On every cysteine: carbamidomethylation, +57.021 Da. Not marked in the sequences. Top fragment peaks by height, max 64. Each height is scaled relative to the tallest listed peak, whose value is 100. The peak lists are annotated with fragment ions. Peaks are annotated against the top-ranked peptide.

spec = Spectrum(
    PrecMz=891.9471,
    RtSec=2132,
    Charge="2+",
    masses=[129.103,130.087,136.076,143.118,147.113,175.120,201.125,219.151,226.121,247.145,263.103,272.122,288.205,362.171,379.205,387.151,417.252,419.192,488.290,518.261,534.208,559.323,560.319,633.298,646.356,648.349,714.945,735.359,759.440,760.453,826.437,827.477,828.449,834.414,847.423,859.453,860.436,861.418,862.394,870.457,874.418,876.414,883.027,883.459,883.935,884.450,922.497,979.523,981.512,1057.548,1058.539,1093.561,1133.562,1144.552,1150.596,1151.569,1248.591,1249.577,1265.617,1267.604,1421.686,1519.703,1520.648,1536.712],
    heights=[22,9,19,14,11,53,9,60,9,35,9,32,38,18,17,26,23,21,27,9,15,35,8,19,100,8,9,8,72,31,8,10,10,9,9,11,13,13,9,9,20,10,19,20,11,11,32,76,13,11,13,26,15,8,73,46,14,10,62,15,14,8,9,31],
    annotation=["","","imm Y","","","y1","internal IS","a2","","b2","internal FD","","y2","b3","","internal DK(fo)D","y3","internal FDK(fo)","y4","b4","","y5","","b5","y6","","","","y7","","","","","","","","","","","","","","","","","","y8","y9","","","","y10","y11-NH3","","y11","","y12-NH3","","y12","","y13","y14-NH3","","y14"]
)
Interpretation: VFDK(fo)DGNGYISAAELR
Confidence: fairly high, 90%
Could also be: nothing close
Monoisotopic mass: 1781.8584 Da
Mass error: +11.9 ppm
Matched intensity: 64%
Bond coverage: 14 of 15
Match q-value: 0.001
From protein: Calmodulin-1 (CALM1, P0DP23)
Neutral mass: 1781.880 Da
Order not fixed by the main ion series: V1-F2

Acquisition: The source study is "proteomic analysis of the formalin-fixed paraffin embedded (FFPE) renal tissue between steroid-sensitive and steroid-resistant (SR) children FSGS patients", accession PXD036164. Source species: Homo sapiens. Pediatric focal segmental glomerulosclerosis patients were compared by steroid response to find proteins and pathways linked to steroid resistance. Formalin-fixed paraffin-embedded renal biopsies from steroid-sensitive and steroid-resistant patients were profiled by label-free LC-MS/MS proteomics. Experimental condition: material: kidney biopsy, formalin-fixed paraffin-embedded; clinical group: focal segmental glomerulosclerosis (children). The proteins underwent trypsin digestion. Note that the data were acquired on Q Exactive HF with HCD fragmentation.